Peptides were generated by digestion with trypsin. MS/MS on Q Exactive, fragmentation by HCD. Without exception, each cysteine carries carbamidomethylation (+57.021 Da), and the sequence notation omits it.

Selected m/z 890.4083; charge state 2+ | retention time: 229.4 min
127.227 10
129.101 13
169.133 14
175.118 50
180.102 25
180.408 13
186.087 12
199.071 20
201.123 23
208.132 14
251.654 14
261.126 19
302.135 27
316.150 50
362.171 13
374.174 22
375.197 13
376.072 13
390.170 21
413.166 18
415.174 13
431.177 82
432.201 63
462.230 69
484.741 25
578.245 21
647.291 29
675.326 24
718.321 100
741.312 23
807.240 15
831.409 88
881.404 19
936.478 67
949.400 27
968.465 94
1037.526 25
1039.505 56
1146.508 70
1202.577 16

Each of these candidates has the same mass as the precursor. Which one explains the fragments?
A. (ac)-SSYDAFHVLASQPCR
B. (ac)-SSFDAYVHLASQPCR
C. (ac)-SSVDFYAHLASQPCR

Final answer: C, (ac)-SSVDFYAHLASQPCR. For the b and y ions, the match counts are 6 for A, 8 for B and 15 for C.

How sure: 99%
Annotated peaks:
175.12,y1
199.07,b2-H2O
302.14,internal-SVD
316.15,b3
362.17,internal-VDF
413.17,b4-H2O
415.17,y3-NH3
431.18,b4
432.20,y3
484.74,y8++
578.25,b5
647.29,y5
675.33,y11++
718.32,y6
741.31,b6
831.41,y7
881.40,parent-H2O++
949.40,b8
968.47,y8
1039.51,y9
1202.58,y10